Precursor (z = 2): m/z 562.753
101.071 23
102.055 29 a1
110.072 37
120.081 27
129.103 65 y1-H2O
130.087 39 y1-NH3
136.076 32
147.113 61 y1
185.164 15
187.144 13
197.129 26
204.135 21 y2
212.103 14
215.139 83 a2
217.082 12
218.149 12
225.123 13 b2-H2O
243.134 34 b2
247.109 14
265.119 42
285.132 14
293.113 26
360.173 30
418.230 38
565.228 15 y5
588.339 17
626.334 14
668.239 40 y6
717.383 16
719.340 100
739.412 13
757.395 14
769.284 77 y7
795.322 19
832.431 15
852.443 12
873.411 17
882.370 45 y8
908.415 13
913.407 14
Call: ELLTCCEEGK (confidence 0.99)
Elemental formula: C45H77N11O18S2; Monoisotopic mass: 1123.4889 Da; Matched intensity: 45%; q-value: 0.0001

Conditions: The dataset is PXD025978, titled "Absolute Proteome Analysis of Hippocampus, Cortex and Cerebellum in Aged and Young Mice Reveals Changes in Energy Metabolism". Sample from Mus musculus. Sample details: strain: C57BL/10J; extract: SDS lysate, MED FASP LysC and trypsin digest. The proteins were cleaved with trypsin. How were the spectra acquired? On Q Exactive HF, using HCD.